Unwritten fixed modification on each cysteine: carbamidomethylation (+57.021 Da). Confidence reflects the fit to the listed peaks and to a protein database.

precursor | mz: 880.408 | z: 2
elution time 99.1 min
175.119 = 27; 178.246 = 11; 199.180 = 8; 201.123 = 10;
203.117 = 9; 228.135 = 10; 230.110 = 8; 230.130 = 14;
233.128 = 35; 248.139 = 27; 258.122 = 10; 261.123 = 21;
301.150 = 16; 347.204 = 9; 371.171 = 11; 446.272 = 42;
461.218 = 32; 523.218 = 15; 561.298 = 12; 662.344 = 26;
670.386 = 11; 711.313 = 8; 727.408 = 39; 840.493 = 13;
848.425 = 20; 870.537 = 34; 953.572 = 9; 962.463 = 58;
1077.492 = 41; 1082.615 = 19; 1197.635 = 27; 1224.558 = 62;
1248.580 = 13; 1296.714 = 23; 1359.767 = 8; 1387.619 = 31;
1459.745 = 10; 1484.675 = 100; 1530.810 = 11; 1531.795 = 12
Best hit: QFPYFDNWTDVATR (confident)
PTMs: none
Elemental formula: C82H110N20O24
Calculated monoisotopic mass: 1758.8002 Da
Intensity explained: 48%
Backbone bonds with an ion: 10 of 13
Source protein: Cyclic nucleotide-binding domain-containing protein (g.23208, A0A1B6ENL3)
Observed mass: 1758.801 Da
Order not fixed by the main ion series: Q1-P3, A12-T13
Peak annotations: 175.119 y1+, 347.204 y3+, 446.272 y4+, 561.298 y5+, 662.344 y6+, 848.425 y7+, 962.463 y8+, 1077.492 y9+, 1224.558 y10+, 1387.619 y11+, 258.122 b2-H2O+, 248.139 a2+, 233.128 PY-CO internal, 261.123 PY internal, 523.218 PYFD internal

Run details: Conditions of this sample: organism: Cuerna striata; material: spermatostyles (pooled from several males); extract: SDS-PAGE gel slice, in-gel tryptic digest; fraction: gel slice 2. The proteins had been digested by trypsin. Run on Orbitrap Fusion Lumos.